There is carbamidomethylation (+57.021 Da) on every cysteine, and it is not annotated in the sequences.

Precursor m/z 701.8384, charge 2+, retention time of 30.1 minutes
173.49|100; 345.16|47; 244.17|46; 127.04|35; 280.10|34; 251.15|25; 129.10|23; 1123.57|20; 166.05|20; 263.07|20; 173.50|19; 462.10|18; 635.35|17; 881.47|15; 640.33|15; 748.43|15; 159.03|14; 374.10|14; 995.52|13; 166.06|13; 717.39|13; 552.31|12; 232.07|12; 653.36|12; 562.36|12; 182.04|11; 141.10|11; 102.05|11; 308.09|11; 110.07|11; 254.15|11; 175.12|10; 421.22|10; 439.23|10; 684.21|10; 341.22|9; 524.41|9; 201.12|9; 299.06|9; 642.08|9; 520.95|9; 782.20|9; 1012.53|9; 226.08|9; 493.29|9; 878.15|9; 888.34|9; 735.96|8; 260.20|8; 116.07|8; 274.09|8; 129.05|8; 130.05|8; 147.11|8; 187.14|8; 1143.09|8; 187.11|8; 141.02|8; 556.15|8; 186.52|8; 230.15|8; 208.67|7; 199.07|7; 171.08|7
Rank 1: IHSTLTLDNQNM(+15.99)
P(correct): 0.99
Close rivals: none
PTMs: oxidation on M12
Precursor mass error: +4.6 ppm
Cleavages seen: 8 of 11
Neutral mass: 1401.662 Da
Order not shown by the fragments: I1-H2, S3-T4, L7-D8
Ions assigned:
280.10 → y2
251.15 → b2
1123.57 → b10
166.05 → y1
263.07 → y2-NH3
635.35 → b6-H2O
881.47 → b8
748.43 → b7-H2O
995.52 → b9
552.31 → b5
653.36 → b6
102.05 → y1-CH4SO
110.07 → imm(H)
421.22 → b4-H2O
439.23 → b4

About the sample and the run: Digestion was done with trypsin. Recorded with HCD fragmentation (instrument: Orbitrap Fusion).